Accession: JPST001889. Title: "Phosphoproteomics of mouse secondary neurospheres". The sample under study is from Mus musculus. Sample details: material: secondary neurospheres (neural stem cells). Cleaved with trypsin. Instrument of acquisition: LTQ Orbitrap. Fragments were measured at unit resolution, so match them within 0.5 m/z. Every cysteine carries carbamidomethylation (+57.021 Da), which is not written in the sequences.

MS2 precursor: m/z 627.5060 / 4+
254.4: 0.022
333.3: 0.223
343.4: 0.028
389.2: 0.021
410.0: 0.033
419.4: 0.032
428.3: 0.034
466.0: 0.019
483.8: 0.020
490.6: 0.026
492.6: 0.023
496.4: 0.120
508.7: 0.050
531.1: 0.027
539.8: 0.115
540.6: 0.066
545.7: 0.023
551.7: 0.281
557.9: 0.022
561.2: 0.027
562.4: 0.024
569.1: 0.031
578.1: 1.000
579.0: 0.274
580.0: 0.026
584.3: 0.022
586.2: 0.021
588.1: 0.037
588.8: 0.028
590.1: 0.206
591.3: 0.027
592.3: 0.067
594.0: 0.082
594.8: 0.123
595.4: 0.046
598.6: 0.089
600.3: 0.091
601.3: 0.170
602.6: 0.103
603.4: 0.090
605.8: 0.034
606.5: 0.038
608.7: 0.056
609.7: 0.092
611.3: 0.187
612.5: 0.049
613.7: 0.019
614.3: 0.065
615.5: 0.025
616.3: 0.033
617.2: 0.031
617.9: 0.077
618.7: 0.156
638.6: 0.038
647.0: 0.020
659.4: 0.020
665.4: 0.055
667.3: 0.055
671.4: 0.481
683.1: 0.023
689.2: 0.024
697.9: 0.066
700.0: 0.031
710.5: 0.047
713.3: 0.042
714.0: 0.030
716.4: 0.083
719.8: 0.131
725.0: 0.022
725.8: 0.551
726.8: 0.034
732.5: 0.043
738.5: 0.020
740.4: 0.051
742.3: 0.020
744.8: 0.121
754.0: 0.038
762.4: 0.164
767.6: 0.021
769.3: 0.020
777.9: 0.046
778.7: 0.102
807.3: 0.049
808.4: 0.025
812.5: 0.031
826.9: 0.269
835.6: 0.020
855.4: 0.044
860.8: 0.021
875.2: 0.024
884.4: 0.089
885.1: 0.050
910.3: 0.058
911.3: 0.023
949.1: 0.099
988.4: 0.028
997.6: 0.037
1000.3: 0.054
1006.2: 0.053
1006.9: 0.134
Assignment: VKRFS(+79.97)HDGEEEEEDEDYGTR
Assignment confidence: secure
PTMs: phosphorylation on S5
Chemical formula: C100H148N29O45P
Calculated mass: 2505.9922 Da
Precursor mass error: +1.1 ppm
Share of listed intensity explained: 34%
Bonds covered: 7 of 19
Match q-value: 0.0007
Protein: Zinc finger CCCH domain-containing protein 14 (Zc3h14, Q8BJ05)
Location: 305-324
Taxon: Mus musculus
Precursor neutral mass: 2505.995 Da
Stretches of unproven order: V1-E12, T19-R20
Labelled peaks:
mz,ion
333.3,y3+
496.4,y4+
611.3,y5+
740.4,y6+
855.4,y7+
762.4,b12++
826.9,b13++
884.4,b14++
590.1,b14+++
949.1,b15++
671.4,b16+++
725.8,b17+++
744.8,b18+++
600.3,b5-H3PO4+
777.9,b13-H3PO4++
612.5,y5+ 13C